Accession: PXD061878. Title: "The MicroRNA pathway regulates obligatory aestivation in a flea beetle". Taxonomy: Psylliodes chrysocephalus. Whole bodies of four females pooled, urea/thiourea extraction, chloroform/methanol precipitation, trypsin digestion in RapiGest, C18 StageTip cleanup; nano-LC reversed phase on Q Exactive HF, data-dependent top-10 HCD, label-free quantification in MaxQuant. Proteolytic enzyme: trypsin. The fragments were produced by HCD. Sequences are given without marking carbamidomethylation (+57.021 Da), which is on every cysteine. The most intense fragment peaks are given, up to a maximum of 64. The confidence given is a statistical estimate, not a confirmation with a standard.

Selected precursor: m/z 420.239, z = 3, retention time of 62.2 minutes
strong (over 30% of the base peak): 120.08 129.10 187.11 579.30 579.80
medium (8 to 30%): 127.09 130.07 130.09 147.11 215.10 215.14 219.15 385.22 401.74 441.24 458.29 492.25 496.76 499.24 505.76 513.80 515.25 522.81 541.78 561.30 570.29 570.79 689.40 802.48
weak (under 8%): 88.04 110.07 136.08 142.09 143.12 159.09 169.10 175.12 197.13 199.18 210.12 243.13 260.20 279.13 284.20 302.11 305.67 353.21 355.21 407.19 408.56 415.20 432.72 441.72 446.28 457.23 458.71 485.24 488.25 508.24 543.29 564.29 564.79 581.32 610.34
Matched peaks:
y(1) +K: 147.11
y(2) +L: 260.20
y(3) +W: 446.28
y(4) +D: 561.30
y(5) +K: 689.40
y(6) +L: 802.48
y(6)(2+): 401.74
y(7)(2+) +I: 458.29
y(8)(2+) +E: 522.81
b(2) +DV: 215.10
b(4) +EI: 457.23
y(1)-18: 129.10
y(1)-17: 130.09
y(4)-18: 543.29
y(8)-18(2+): 513.80
a(1): 88.04
a(2): 187.11
internal DWL: 415.20
immonium W: 159.09
Leading candidate: DVEILKDWLK (prob. 99%)
Mods: none | Monoisotopic mass: 1257.6969 Da | Explained intensity: 42% | Source protein: CRAL-TRIO domain-containing protein (PSYICH_LOCUS8586, A0A9P0D0X1) | Organism: Psylliodes chrysocephalus | Neutral mass: 1257.695 Da